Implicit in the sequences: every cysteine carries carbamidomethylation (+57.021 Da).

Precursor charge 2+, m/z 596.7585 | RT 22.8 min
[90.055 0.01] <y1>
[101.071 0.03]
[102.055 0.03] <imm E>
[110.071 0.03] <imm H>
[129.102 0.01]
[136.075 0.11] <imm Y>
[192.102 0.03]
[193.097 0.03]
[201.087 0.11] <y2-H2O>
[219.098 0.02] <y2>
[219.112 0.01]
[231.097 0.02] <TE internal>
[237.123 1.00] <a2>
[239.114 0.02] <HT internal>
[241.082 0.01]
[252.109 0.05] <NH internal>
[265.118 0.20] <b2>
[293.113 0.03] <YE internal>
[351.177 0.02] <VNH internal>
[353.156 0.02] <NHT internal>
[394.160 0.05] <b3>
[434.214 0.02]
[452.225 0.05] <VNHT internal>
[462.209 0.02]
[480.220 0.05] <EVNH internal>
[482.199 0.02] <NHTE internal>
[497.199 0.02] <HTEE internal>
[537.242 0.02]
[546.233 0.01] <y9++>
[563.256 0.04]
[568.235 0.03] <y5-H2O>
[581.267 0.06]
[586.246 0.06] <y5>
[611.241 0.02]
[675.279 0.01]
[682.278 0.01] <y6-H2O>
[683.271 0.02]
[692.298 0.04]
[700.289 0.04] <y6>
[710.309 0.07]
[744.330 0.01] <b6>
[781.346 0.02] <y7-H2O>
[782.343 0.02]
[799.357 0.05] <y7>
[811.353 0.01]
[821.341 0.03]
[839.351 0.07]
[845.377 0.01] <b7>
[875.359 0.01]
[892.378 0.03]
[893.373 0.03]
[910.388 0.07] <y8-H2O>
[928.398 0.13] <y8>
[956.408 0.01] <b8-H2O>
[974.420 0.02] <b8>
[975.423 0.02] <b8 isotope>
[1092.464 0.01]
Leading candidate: TYEVNHTEEA
Reliability: high
Calculated monoisotopic mass: 1191.5044 Da; Cleavages seen: 9 of 9; Peptide ends: one end was not made by the enzyme; Residues whose order the peaks leave open: none

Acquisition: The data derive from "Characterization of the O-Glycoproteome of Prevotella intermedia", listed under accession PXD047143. Derived from Prevotella intermedia ATCC 25611 = DSM 20706. Proteins were cut into peptides with trypsin. These spectra were measured on Orbitrap Fusion Lumos.